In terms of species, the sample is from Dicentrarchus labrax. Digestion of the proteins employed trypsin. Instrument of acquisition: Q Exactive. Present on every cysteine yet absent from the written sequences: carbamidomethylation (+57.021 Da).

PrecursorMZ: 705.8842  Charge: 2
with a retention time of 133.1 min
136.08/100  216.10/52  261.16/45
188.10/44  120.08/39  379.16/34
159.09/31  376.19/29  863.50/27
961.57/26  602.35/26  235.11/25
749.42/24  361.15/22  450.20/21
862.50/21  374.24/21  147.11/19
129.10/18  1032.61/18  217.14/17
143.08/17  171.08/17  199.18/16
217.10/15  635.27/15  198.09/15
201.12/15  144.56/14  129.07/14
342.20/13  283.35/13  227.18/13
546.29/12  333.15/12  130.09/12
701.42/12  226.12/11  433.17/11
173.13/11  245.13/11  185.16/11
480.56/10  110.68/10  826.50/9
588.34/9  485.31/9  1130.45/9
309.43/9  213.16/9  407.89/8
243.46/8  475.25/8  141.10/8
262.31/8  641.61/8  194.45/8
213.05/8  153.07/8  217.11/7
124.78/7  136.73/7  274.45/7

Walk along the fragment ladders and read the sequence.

The precursor appears at m/z 705.8842 with charge 2+; its neutral mass is 1409.754 Da.

In the y series, reading runs from the C-terminus and begins at water plus a proton (19.018):
y1 147.11: +128.09 = K
y2 261.16: +114.05 = N
y3 374.24: +113.08 = L/I
y5 602.35: +228.11 = tentatively D + L/I, or E + V, or M + P, order unknown
y6 749.42: +147.07 = F
y7 862.50: +113.08 = L/I
y8 961.57: +99.07 = V
y9 1032.61: +71.04 = A
Step from the last y ion to MH+: 378.15 = residues left unassigned

b-ion series, N-terminus onward, starting at 1.007 (a proton):
b2 216.10: +215.09 = tentatively N + T, or Q + S, order unknown
b3 379.16: +163.06 = Y
b4 450.20: +71.04 = A

Together the steps give <gap 215.09>YAVLF<gap 228.11>LNK, with each open stretch written as its mass. L = Leu or Ile.

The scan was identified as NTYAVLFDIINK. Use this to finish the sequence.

- NT: calculated 215.091, observed 215.09
- DI: calculated 228.111, observed 228.11
Its calculated mass is 1409.755 Da, and the precursor gives 1409.754.

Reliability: very high, 99%
Peak identities:
120.08 Imm-F
129.10 y1-18
130.09 y1-17
136.08 Imm-Y
147.11 y1
185.16 internal-VL-28
188.10 a2
198.09 b2-18
199.18 internal-II-28
213.16 internal-VL
216.10 b2
227.18 internal-II
235.11 internal-YA
261.16 y2
342.20 internal-DII
361.15 b3-18
374.24 y3
376.19 internal-LFD
379.16 b3
433.17 b4-17
450.20 b4
475.25 internal-VLFD
602.35 y5
749.42 y6
862.50 y7
961.57 y8
1032.61 y9